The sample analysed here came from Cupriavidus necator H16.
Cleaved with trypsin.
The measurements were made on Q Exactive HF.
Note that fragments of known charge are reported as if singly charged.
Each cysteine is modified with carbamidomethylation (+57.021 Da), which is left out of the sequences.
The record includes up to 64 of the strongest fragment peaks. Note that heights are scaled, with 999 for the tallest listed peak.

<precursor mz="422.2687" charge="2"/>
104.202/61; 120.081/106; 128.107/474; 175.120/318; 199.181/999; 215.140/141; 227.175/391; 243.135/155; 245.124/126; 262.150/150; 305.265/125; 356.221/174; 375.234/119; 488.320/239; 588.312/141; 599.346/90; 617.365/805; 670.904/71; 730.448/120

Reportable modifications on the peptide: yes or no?
None.

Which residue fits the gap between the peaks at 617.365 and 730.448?
The observed gap, 113.083, agrees with the residue mass of leucine or isoleucine (L/I), 113.084.

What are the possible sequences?
LLEILSR (99%)

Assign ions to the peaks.
175.120 → y1
199.181 → a2
215.140 → int. LE-CO
227.175 → b2
243.135 → int. LE
245.124 → y2-NH3
262.150 → y2
356.221 → b3
375.234 → y3
488.320 → y4
599.346 → y5-H2O
617.365 → y5
730.448 → y6

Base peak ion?
The signal at m/z 199.181 corresponds to a2, namely the first 2 residues (LL), charge 1+, minus CO.

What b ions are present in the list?
b2 and b3.